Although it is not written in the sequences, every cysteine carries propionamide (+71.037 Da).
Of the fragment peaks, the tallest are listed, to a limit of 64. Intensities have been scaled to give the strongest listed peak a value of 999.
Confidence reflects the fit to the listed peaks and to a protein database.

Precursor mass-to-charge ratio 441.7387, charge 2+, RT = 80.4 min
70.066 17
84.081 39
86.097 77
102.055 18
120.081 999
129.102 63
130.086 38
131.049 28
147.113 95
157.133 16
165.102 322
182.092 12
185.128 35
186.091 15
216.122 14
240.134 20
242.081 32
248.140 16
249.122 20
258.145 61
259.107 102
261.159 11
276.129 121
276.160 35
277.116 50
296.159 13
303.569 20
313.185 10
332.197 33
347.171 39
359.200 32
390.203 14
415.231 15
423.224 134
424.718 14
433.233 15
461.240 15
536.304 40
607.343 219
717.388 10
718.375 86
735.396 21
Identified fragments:
m/z 147.113: y1
m/z 423.224: y3
m/z 536.304: y4
m/z 607.343: y5
m/z 735.396: y6
m/z 347.171: b3
m/z 129.102: y1-H2O
m/z 130.086: y1-NH3
m/z 258.145: y2-H2O
m/z 717.388: y6-H2O
m/z 718.375: y6-NH3
m/z 359.200: y6-H2O++
m/z 259.107: b2-NH3
m/z 248.140: a2
m/z 157.133: internal-AI-CO
m/z 185.128: internal-AI
m/z 249.122: internal-FE-CO
m/z 261.159: internal-IF
m/z 277.116: internal-FE
m/z 313.185: internal-QAI
m/z 332.197: internal-AIF
m/z 390.203: internal-IFE
m/z 461.240: internal-AIFE
m/z 84.081: Imm-K-NH3
m/z 86.097: Imm-L/I
m/z 102.055: Imm-E
m/z 120.081: Imm-F
Best candidate: FQAIFEK
Confidence: very strong, 99%
Alternatives: -
PTMs: none
Molecular formula: C43H63N9O11
Share of listed intensity explained: 77%
Bonds covered: 5 of 6
Source protein: Isocitrate dehydrogenase [NADP], mitochondrial (IDH2, Q04467)
Location: 266-272
Order not fixed by the main ion series: F5-E6

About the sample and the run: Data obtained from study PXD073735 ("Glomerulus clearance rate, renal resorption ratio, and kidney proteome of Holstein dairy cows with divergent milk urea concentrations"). Source organism: Bos taurus. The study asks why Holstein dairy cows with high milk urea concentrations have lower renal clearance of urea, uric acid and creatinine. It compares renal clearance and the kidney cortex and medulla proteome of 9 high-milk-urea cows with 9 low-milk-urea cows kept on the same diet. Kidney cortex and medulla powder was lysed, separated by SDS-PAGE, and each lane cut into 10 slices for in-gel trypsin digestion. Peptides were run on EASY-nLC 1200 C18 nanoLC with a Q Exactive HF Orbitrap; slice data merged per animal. Recorded for this sample: strain: German Holstein; material: kidney cortex and medulla; medium: total mixed ration, 15% crude protein. Peptides were produced with trypsin as the protease. Measurements were performed with Q Exactive HF as the instrument.